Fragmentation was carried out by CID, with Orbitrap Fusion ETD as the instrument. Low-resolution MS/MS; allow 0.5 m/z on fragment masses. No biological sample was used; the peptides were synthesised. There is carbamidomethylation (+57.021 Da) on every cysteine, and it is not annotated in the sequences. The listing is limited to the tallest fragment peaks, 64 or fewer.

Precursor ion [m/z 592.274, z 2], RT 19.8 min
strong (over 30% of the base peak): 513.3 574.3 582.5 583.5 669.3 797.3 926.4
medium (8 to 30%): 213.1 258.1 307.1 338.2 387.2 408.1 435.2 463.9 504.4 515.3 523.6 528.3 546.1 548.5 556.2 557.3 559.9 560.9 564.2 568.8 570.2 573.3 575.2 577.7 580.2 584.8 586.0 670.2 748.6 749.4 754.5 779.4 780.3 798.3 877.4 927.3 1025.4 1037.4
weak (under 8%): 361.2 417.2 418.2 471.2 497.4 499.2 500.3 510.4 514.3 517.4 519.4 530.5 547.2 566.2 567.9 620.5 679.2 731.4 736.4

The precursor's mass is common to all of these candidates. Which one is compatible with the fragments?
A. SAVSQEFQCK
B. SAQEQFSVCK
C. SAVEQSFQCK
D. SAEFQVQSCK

C
Matching b and y ions: 12 for A, 6 for B, 16 for C and 8 for D.

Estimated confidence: firm
Peaks accounted for:
258.1  b3
307.1  y2
387.2  b4
417.2  y3-H2O
435.2  y3
463.9  y7 2+
497.4  b5-H2O
513.3  y8 2+
515.3  b5
564.2  y4-H2O
574.3  a6
583.5  prec-H2O 2+
669.3  y5
670.2  y5 isotope
731.4  b7-H2O
749.4  b7
797.3  y6
798.3  y6 isotope
877.4  b8
926.4  y7
927.3  y7 isotope
1025.4  y8
1037.4  b9